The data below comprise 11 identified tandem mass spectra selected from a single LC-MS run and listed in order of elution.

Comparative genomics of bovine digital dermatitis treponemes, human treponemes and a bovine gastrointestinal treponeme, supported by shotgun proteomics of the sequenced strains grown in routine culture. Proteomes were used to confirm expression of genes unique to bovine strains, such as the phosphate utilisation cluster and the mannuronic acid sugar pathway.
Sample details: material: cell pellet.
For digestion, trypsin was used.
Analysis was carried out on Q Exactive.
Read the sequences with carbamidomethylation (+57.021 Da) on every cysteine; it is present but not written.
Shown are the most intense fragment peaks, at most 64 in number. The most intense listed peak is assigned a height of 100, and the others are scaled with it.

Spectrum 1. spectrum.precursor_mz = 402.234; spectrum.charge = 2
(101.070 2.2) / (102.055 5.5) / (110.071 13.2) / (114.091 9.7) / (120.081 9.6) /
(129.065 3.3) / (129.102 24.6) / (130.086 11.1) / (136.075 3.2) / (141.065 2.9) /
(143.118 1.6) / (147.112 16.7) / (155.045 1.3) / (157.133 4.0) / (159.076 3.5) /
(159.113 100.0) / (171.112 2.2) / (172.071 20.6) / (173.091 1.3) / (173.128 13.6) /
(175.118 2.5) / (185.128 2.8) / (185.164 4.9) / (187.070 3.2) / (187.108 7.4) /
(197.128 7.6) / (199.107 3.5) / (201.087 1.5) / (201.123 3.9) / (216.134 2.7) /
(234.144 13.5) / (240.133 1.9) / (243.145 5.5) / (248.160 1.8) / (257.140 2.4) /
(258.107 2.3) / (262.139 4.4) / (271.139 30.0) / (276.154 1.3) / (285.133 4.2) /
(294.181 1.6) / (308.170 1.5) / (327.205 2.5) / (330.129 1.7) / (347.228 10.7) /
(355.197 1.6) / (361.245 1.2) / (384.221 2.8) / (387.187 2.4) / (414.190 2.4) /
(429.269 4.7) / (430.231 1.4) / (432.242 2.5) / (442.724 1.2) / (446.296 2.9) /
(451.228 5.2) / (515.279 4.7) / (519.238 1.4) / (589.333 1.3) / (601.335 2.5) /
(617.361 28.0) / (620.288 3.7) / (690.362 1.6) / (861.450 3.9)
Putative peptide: SVGNVLSK (confidence 0.98)
Mods: none
Fragment matches:
mz,ion
147.11,y1
234.14,y2
347.23,y3
446.30,y4
617.36,y6
187.11,b2
129.10,y1-H2O
130.09,y1-NH3
429.27,y4-NH3
159.11,a2
216.13,a3
172.07,GN internal
173.13,LS-CO internal
201.12,LS internal
271.14,VGN internal
327.21,NVL internal
384.22,GNVL internal

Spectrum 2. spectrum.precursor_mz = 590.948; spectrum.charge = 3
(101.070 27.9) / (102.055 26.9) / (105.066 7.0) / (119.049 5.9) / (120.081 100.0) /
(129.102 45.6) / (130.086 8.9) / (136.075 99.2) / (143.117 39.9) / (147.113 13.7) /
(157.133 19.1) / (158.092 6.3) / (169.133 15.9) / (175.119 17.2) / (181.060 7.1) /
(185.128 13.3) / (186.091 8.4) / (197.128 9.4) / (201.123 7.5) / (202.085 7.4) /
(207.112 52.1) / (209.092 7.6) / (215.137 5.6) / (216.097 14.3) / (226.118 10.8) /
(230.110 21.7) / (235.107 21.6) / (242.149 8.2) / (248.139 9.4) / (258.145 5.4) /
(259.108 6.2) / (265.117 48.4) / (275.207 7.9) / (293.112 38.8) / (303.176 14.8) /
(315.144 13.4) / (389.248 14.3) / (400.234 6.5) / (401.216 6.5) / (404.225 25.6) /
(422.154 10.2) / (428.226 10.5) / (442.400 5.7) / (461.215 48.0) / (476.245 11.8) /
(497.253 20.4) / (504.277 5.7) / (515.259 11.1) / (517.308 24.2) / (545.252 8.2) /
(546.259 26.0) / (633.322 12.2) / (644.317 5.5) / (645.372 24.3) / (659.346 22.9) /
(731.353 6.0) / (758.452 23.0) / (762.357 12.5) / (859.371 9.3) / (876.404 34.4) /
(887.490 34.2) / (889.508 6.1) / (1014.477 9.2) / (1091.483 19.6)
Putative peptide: QFGISFSQNEEDNKK (confidence 0.99)
Mods: none
Fragment matches:
mz,ion
147.11,y1
275.21,y2
389.25,y3
504.28,y4
633.32,y5
762.36,y6
876.40,y7
1091.48,y9
546.26,y9^2
129.10,y1-H2O
130.09,y1-NH3
859.37,y7-NH3
259.11,b2-NH3
315.14,b3-H2O
428.23,b4-H2O
515.26,b5-H2O
101.07,a1
248.14,a2
258.15,GIS internal
102.06,immonium E
120.08,immonium F
Likely co-fragmented peptide: YEELQITAGR [z=2] - y1 175.12, b2 293.11, y3 303.18, y4 404.23, b3 422.15, y5 517.31, y7 758.45, y8 887.49

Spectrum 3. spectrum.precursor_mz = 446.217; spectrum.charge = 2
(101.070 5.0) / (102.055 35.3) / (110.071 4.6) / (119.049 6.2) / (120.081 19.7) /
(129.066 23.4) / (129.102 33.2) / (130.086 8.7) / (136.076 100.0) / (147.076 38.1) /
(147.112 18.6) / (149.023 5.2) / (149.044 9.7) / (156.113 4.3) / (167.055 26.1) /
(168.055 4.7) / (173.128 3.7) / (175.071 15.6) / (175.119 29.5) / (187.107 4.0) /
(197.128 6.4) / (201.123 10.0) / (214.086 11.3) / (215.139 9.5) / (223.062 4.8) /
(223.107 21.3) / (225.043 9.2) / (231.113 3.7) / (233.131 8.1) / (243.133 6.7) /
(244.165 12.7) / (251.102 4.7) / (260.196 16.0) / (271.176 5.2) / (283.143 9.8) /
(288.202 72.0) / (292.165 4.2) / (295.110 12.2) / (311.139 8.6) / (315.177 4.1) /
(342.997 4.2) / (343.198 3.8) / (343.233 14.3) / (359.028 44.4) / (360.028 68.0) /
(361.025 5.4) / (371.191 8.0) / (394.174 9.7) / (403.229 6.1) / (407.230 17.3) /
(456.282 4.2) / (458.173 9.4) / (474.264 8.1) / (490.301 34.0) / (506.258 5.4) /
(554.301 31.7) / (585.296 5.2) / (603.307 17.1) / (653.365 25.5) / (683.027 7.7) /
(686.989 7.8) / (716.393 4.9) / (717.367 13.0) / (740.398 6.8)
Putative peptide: SSYFM[Oxidation]LK (confidence 0.99)
Mods: oxidation on M5
Fragment matches:
mz,ion
147.11,y1
260.20,y2
407.23,y3
554.30,y4
717.37,y5
175.07,b2
129.10,y1-H2O
130.09,y1-NH3
343.23,y3-CH4SO
490.30,y4-CH4SO
653.37,y5-CH4SO
740.40,y6-CH4SO
147.08,a2
458.17,YFM[Oxidation] internal
120.08,immonium F
136.08,immonium Y
Likely co-fragmented peptide: YKDVIIEADIR [z=3] - y1 175.12, y2 288.20, b2 292.17, y3 403.23, y4 474.26, b4 506.26, y5 603.31, y6 716.39

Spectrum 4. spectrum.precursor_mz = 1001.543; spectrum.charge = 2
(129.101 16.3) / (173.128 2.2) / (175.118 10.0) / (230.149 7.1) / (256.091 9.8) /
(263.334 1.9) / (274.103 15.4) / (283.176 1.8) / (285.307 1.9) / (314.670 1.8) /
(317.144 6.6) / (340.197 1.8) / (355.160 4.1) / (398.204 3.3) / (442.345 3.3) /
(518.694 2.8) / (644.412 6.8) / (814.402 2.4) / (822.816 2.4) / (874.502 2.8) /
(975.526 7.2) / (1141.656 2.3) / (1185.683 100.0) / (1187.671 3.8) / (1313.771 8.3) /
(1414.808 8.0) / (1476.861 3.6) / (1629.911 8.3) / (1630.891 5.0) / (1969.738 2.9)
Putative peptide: GDTVSGATKPITTETGLVVR (confidence 0.90)
Mods: none
Fragment matches:
mz,ion
175.12,y1
644.41,y6
874.50,y8
1185.68,y11
1313.77,y12
1414.81,y13
1629.91,y16
274.10,b3
256.09,b3-H2O
355.16,b4-H2O
230.15,TK internal
317.14,SGAT internal

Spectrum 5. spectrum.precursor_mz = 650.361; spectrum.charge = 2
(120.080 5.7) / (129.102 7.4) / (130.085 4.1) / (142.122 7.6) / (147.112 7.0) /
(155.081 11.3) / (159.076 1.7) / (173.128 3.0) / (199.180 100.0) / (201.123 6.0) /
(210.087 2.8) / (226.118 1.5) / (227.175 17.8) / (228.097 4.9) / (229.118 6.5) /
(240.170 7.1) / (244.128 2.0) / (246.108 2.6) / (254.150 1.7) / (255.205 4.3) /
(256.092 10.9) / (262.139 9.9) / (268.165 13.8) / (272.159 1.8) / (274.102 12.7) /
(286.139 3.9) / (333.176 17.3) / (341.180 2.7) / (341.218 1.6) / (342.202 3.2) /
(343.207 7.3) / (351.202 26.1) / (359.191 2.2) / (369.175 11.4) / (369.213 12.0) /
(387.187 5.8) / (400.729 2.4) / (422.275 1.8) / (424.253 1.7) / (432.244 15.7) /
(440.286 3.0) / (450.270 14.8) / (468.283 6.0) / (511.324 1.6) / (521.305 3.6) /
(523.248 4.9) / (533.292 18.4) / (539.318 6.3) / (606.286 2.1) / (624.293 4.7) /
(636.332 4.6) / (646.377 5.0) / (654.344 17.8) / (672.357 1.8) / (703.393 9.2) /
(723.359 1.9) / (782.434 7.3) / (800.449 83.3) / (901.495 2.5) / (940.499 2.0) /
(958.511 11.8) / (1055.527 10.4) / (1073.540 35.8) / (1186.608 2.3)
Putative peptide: IIDGTPGLTVADK (confidence 0.99)
Mods: none
Fragment matches:
mz,ion
147.11,y1
262.14,y2
333.18,y3
432.24,y4
533.29,y5
646.38,y6
703.39,y7
800.45,y8
400.73,y8^2
901.50,y9
958.51,y10
1073.54,y11
227.18,b2
342.20,b3
654.34,b7
129.10,y1-H2O
130.09,y1-NH3
244.13,y2-H2O
782.43,y8-H2O
940.50,y10-H2O
1055.53,y11-H2O
636.33,b7-H2O
199.18,a2
155.08,PG internal
159.08,GT internal
173.13,TV-CO internal
201.12,TV internal
229.12,ID internal
254.15,GLT-H2O internal
256.09,DGT-H2O internal
268.17,PGL internal
272.16,GLT internal
274.10,DGT internal
286.14,IDG internal
369.21,TPGL internal
387.19,IDGT internal
468.28,PGLTV internal
539.32,PGLTVA internal

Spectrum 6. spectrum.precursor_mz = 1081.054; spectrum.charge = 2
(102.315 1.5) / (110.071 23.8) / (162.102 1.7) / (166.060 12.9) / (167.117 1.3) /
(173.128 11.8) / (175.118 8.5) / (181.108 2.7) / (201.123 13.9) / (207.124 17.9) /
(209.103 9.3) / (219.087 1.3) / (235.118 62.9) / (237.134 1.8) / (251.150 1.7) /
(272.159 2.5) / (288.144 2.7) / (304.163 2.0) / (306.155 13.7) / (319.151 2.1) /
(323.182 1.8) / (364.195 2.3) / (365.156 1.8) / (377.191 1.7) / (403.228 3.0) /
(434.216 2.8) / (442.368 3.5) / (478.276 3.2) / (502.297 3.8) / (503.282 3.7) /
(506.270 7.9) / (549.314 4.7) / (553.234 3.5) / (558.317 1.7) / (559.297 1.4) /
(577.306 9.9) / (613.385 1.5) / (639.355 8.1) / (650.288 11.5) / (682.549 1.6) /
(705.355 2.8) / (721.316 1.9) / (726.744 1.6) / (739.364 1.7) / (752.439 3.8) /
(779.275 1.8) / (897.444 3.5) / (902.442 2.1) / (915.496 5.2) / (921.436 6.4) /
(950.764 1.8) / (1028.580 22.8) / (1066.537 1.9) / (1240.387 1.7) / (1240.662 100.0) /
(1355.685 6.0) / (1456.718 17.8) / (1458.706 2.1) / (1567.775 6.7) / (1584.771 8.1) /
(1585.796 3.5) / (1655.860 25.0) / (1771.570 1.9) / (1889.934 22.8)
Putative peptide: SLAPHAQTDPDLYLHVVER (confidence 0.99)
Mods: none
Fragment matches:
mz,ion
175.12,y1
304.16,y2
403.23,y3
502.30,y4
639.36,y5
752.44,y6
915.50,y7
1028.58,y8
1240.66,y10
1355.69,y11
1456.72,y12
1584.77,y13
1889.93,y16
201.12,b2
272.16,b3
506.27,b5
577.31,b6
705.36,b7
921.44,b9
1567.78,y13-NH3
559.30,b6-H2O
173.13,a2
478.28,a5
549.31,a6
181.11,HA-CO internal
207.12,PH-CO internal
209.10,HA internal
235.12,PH internal
237.13,HV internal
251.15,LH internal
306.16,APH internal
377.19,APHA internal
434.22,PHAQ internal
650.29,PHAQTD internal
110.07,immonium H

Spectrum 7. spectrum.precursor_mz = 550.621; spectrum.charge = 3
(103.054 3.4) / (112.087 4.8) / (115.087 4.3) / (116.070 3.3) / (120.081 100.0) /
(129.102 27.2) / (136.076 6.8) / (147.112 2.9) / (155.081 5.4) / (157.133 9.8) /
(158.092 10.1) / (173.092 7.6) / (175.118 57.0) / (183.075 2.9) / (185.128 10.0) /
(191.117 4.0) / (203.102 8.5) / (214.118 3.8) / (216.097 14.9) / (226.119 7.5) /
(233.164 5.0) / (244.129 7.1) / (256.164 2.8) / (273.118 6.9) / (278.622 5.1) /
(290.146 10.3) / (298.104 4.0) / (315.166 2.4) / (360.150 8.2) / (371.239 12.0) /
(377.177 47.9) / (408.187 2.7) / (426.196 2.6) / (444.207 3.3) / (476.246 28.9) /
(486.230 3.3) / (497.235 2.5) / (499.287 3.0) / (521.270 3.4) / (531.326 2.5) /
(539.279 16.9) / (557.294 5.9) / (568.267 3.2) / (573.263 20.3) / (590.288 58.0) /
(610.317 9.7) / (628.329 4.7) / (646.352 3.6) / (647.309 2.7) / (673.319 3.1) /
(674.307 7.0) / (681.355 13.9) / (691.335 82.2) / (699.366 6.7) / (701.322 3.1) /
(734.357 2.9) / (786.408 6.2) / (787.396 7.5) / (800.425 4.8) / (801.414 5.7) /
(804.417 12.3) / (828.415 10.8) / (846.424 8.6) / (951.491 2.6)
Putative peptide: EADKIAAFLTNVSDR (confidence 0.99)
Mods: none
Fragment matches:
mz,ion
175.12,y1
290.15,y2
377.18,y3
476.25,y4
590.29,y5
691.34,y6
804.42,y7
951.49,y8
444.21,b4
557.29,b5
628.33,b6
699.37,b7
846.42,b8
158.09,y1-NH3
273.12,y2-NH3
360.15,y3-NH3
573.26,y5-NH3
673.32,y6-H2O
674.31,y6-NH3
786.41,y7-H2O
787.40,y7-NH3
183.08,b2-H2O
298.10,b3-H2O
426.20,b4-H2O
539.28,b5-H2O
610.32,b6-H2O
681.36,b7-H2O
828.42,b8-H2O
173.09,a2
157.13,IA-CO internal
185.13,IA internal
214.12,NV internal
216.10,TN internal
244.13,DK internal
256.16,IAA internal
315.17,ADK internal
112.09,immonium R-NH3
120.08,immonium F

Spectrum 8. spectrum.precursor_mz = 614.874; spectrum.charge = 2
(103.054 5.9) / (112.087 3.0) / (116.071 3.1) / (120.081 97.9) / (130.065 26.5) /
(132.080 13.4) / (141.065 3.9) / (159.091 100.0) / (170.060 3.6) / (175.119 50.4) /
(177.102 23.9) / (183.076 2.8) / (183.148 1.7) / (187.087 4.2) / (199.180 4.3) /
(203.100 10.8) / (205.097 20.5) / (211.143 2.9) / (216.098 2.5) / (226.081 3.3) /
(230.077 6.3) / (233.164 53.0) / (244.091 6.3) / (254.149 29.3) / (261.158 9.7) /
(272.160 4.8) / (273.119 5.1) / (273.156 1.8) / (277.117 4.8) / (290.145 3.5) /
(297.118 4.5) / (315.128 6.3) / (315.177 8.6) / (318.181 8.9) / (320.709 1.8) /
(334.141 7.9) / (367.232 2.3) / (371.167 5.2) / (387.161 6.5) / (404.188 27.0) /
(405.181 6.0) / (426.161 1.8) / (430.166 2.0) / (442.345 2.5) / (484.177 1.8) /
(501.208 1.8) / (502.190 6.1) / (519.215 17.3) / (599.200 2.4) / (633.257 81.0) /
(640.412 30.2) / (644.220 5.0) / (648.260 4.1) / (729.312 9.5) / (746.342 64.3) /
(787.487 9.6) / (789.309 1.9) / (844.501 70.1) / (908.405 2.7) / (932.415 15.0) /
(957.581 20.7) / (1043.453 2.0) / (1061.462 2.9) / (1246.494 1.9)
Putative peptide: GTLIGFPIVGVR (confidence 0.90)
Mods: none
Fragment matches:
mz,ion
175.12,y1
640.41,y6
320.71,y6^2
787.49,y7
844.50,y8
957.58,y9
272.16,b3
141.07,b2-H2O
254.15,b3-H2O
367.23,b4-H2O
112.09,immonium R-NH3
120.08,immonium F
Likely co-fragmented peptide: FIGFEANEWLNDNDR [z=3] - b2 261.16, y2 290.15, b3 318.18, y3 404.19, y4 519.22, y5 633.26, y6 746.34, y7 932.42, y8 1061.46

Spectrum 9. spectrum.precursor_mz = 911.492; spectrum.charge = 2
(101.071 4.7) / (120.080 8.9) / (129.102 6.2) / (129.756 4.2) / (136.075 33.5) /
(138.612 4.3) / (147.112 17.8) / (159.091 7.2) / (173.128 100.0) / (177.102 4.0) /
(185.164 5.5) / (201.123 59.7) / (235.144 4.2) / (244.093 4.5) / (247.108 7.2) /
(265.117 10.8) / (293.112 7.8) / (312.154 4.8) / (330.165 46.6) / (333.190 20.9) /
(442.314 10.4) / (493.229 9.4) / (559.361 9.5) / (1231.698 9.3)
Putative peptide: SIEYVNAGTQSLLLWK (confidence 0.90)
Mods: none
Fragment matches:
mz,ion
147.11,y1
333.19,y2
559.36,y4
201.12,b2
330.17,b3
493.23,b4
129.10,y1-H2O
312.15,b3-H2O
173.13,a2
265.12,EY-CO internal
293.11,EY internal
101.07,immonium Q
136.08,immonium Y
159.09,immonium W

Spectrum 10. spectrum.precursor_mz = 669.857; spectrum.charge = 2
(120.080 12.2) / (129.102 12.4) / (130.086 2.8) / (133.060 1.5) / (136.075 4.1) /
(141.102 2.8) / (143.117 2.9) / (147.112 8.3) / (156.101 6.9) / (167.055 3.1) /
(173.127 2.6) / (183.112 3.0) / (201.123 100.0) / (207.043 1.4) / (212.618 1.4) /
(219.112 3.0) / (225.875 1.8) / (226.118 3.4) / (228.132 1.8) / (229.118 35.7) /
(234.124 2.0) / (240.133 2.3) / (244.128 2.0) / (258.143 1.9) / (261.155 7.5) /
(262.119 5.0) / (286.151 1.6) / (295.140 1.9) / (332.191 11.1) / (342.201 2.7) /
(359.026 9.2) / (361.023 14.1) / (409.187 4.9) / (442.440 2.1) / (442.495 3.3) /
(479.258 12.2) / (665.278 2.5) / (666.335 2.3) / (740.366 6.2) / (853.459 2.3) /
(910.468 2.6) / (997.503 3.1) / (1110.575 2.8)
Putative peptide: DILSGINFFANK (confidence 0.99)
Mods: none
Fragment matches:
mz,ion
147.11,y1
261.16,y2
332.19,y3
479.26,y4
740.37,y6
853.46,y7
910.47,y8
997.50,y9
1110.58,y10
229.12,b2
342.20,b3
129.10,y1-H2O
130.09,y1-NH3
244.13,y2-NH3
201.12,a2
219.11,FA internal
228.13,IN internal
234.12,NF-CO internal
240.13,LSG-H2O internal
258.14,LSG internal
262.12,NF internal
295.14,FF internal
409.19,NFF internal
120.08,immonium F

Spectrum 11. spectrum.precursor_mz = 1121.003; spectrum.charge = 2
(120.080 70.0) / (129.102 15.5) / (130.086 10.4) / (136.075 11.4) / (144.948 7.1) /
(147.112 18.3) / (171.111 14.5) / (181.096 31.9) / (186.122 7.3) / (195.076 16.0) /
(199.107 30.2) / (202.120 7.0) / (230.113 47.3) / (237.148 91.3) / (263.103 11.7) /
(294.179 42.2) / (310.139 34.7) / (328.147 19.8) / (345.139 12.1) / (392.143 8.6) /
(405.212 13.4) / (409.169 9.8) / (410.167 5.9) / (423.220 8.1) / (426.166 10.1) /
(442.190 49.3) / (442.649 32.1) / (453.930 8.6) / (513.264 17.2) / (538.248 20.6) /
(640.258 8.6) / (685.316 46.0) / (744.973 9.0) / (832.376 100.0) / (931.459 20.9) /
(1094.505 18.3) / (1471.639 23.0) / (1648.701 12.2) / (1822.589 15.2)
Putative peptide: TQPTENVDDFYVFFDEFK (confidence 0.99)
Mods: none
Fragment matches:
mz,ion
147.11,y1
294.18,y2
423.22,y3
538.25,y4
685.32,y5
832.38,y6
931.46,y7
1094.51,y8
1471.64,y11
230.11,b2
129.10,y1-H2O
130.09,y1-NH3
405.21,y3-H2O
310.14,b3-NH3
202.12,a2
171.11,PT-CO internal
181.10,PT-H2O internal
199.11,PT internal
263.10,DF internal
328.15,PTE internal
345.14,TEN internal
392.14,FDE internal
410.17,FFD internal
426.17,DFY internal
442.19,PTEN internal
120.08,immonium F
136.08,immonium Y